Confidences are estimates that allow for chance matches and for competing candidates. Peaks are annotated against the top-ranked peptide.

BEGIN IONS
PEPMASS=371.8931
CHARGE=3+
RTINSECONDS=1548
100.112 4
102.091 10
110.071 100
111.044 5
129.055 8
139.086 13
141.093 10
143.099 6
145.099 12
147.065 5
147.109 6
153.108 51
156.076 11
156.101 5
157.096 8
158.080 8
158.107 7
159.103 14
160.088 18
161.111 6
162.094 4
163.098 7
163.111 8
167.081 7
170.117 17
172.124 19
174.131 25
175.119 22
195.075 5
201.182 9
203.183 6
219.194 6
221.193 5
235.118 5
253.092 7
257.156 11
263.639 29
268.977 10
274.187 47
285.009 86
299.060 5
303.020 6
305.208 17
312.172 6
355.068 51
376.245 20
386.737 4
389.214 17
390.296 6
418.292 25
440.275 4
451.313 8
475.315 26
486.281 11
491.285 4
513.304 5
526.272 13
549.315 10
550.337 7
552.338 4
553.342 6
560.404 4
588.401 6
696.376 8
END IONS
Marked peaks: 175.119 [y1], 274.187 [y2], 389.214 [y3], 526.272 [y4], 263.639 [y4++], 696.376 [y6], 418.292 [b1], 475.315 [b2], 588.401 [b3], 390.296 [a1], 560.404 [a3], 110.071 [imm. H]
Proposed sequence: [iTRAQ8plex]-IGLHDVR
Assignment confidence: 0.99
Elemental formula: C42[13C]7H84N15[15N]O13
Precursor mass error: -3.1 ppm
Explained intensity: 33%
Backbone bonds with an ion: 6 of 6
Protein: Putative multidrug resistance-associated protein 1 isoform X7 (C7M84_008472, A0A423T9F7)
Taxon: Penaeus vannamei
Order taken from the database: none

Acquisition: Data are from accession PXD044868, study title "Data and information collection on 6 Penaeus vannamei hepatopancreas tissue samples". Origin (species): Penaeus vannamei. Conditions of this sample: material: hepatopancreas; treatment: white spot syndrome virus infection; time: 12 h post infection. The proteins had been digested by trypsin. Measured on Q Exactive HF.